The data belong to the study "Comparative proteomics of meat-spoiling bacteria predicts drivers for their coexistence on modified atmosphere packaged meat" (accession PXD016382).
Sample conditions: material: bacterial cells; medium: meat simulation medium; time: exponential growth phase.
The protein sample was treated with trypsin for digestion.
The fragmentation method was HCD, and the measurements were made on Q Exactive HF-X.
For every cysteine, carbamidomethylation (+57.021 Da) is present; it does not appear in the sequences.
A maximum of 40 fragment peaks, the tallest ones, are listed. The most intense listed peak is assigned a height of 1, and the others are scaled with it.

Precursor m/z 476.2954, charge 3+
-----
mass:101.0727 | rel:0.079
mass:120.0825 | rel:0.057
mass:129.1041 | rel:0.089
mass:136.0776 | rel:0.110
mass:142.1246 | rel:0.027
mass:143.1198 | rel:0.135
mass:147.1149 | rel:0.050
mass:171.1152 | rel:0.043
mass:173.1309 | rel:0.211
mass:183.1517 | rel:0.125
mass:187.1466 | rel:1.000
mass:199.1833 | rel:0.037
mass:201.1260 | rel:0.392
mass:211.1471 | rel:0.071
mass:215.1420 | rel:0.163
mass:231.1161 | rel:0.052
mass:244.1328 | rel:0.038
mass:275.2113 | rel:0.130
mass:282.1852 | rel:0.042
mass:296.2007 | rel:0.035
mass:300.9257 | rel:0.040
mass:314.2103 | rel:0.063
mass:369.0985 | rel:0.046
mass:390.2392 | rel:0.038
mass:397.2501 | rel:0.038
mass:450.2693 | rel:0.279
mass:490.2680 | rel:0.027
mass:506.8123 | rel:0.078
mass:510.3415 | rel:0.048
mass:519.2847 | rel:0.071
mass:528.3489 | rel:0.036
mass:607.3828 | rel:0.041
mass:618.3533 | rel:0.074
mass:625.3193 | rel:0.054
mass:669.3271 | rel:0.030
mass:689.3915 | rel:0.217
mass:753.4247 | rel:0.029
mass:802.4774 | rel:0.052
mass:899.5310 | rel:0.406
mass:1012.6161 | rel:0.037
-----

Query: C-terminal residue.
Lysine (K).

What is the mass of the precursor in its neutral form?
Subtract 1.00728 from the m/z and multiply the result by 3: 1425.864 Da.

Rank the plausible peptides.
TLSLLPIAVEDKK
Match probability: 99%

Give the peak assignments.
147.1149 [y1], 275.2113 [y2], 390.2392 [y3], 519.2847 [y4], 618.3533 [y5], 689.3915 [y6], 802.4774 [y7], 899.5310 [y8], 450.2693 [y8++], 1012.6161 [y9], 506.8123 [y9++], 215.1420 [b2], 528.3489 [b5], 129.1041 [y1-H2O], 397.2501 [b4-H2O], 187.1466 [a2], 143.1198 [int. AV-CO], 171.1152 [int. AV], 173.1309 [int. LS-CO], 183.1517 [int. LP-CO], 201.1260 [int. LS], 211.1471 [int. LP], 244.1328 [int. DK], 282.1852 [int. PIA], 296.2007 [int. LSL-H2O], 314.2103 [int. LSL]

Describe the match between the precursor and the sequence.
The deviation from the calculated m/z of 476.2887 is +14.1 ppm.

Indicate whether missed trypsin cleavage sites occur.
Missed cleavages: 1; C-terminal to K12.

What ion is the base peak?
Ion: a2. m/z: 187.1466. Corresponds to the first 2 residues (TL), charge 1+, minus CO.

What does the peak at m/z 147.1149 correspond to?
The ion at m/z 147.1149 is y1, corresponding to the last residue (K), charge 1+.